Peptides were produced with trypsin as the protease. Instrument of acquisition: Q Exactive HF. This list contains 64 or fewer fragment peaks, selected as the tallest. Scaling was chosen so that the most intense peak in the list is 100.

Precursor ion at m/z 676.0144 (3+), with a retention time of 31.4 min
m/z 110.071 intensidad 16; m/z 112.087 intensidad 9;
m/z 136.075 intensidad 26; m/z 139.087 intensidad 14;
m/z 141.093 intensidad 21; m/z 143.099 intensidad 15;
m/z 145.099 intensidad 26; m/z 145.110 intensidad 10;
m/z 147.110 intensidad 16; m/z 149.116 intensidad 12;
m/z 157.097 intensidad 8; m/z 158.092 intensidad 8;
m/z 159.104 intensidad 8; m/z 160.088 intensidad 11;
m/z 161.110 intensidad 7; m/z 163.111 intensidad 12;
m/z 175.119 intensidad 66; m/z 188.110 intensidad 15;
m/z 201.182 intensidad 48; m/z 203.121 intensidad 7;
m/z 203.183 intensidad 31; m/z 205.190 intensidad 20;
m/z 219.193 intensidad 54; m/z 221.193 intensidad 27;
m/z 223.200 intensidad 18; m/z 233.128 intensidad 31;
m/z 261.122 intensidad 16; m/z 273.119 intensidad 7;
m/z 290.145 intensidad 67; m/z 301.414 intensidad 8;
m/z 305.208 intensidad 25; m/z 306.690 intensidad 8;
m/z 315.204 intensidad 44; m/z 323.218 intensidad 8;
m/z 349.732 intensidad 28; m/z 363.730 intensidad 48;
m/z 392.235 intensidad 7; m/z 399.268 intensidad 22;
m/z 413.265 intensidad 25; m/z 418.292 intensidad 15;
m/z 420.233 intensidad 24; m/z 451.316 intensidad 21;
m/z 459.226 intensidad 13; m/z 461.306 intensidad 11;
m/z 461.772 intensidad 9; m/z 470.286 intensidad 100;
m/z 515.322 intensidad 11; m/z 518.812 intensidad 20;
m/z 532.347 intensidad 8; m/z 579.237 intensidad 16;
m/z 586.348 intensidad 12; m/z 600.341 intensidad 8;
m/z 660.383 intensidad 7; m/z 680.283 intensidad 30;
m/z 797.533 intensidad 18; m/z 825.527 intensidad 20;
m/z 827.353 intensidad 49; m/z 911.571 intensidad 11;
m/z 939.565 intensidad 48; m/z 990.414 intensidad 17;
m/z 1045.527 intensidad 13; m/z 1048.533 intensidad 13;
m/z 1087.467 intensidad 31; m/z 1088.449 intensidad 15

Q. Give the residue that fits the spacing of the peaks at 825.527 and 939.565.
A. The spacing of 114.038 matches asparagine (N), whose residue mass is 114.043.

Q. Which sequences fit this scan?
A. [iTRAQ8plex]-RAPPVNPYFTSSDDR
P(correct): 0.99

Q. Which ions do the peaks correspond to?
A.
112.087  imm. R-NH3
136.075  imm. Y
158.092  y(1)-NH3
175.119  y(1)
233.128  int. PY-CO
261.122  int. PY
273.119  y(2)-NH3
290.145  y(2)
306.690  b(3)-NH3++
315.204  b(3)++
363.730  b(4)++
413.265  b(5)++
461.772  b(6)-NH3++
470.286  b(6)++
515.322  b(2)-NH3
518.812  b(7)++
532.347  b(2)
579.237  y(5)
600.341  b(8)++
680.283  y(6)
797.533  a(5)
825.527  b(5)
827.353  y(7)
911.571  a(6)
939.565  b(6)
990.414  y(8)
1087.467  y(9)

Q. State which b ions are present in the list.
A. b2, b3, b4, b5, b6, b7 and b8.